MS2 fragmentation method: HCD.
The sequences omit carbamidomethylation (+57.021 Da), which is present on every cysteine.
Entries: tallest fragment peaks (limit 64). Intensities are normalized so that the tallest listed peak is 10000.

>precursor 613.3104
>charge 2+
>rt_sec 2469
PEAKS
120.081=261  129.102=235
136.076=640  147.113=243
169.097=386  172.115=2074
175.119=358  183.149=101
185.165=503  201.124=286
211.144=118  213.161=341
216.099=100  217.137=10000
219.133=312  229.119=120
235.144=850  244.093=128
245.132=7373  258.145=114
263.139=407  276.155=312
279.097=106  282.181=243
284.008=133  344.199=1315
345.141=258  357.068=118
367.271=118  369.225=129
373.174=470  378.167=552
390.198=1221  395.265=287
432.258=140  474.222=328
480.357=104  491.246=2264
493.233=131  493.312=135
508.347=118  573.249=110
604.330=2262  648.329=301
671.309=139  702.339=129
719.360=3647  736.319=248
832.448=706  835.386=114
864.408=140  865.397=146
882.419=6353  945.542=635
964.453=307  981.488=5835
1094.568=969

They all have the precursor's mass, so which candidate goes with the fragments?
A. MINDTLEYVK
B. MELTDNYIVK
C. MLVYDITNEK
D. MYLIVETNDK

MLVYDITNEK, labeled C.

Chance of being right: 99%
Annotation: y1-H2O at 129.102 | Imm-Y at 136.076 | y1 at 147.113 | int(LV-CO) at 185.165 | int(DI-CO) at 201.124 | int(LV) at 213.161 | int(TN) at 216.099 | a2 at 217.137 | int(DI) at 229.119 | int(VY-CO) at 235.144 | int(NE) at 244.093 | b2 at 245.132 | y2-H2O at 258.145 | int(VY) at 263.139 | y2 at 276.155 | int(YD) at 279.097 | b3 at 344.199 | int(TNE) at 345.141 | y3-NH3 at 373.174 | int(VYD) at 378.167 | y3 at 390.198 | y4-NH3 at 474.222 | y4 at 491.246 | y5 at 604.330 | y6 at 719.360 | y7-H2O at 864.408 | y7-NH3 at 865.397 | y7 at 882.419 | y8-NH3 at 964.453 | y8 at 981.488 | y9 at 1094.568